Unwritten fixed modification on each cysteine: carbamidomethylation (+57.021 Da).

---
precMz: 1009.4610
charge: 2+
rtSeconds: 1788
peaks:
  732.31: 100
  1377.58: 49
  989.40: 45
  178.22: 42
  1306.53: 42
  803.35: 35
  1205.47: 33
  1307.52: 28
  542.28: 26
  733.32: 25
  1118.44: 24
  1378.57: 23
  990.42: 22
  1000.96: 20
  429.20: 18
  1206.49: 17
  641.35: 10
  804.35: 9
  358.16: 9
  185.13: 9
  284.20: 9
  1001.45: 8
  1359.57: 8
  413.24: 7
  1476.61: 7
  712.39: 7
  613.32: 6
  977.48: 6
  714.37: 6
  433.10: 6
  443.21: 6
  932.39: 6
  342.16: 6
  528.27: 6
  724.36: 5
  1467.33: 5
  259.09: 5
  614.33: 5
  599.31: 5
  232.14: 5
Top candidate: VAMAPDGNGGLYCALEDHK
Certainty: 45%
Lower-ranked matches: another sequence or form (55%)
Precursor neutral mass: 2016.907 Da
Matched peaks: 1377.58 [b14]; 1306.53 [b13]; 1205.47 [y10]; 1307.52 [b13 isotope]; 1118.44 [a12]; 1378.57 [b14 isotope]; 1206.49 [y10 isotope]; 641.35 [y5]; 284.20 [y2]; 712.39 [y6]; 528.27 [y4]

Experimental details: The sample: run type: standard; material: synthetic tryptic peptide pool. The spectra come from Orbitrap Fusion ETD, and fragmentation was by HCD. Expect fragment mass errors of up to 0.5 m/z. The peptides are synthetic standards.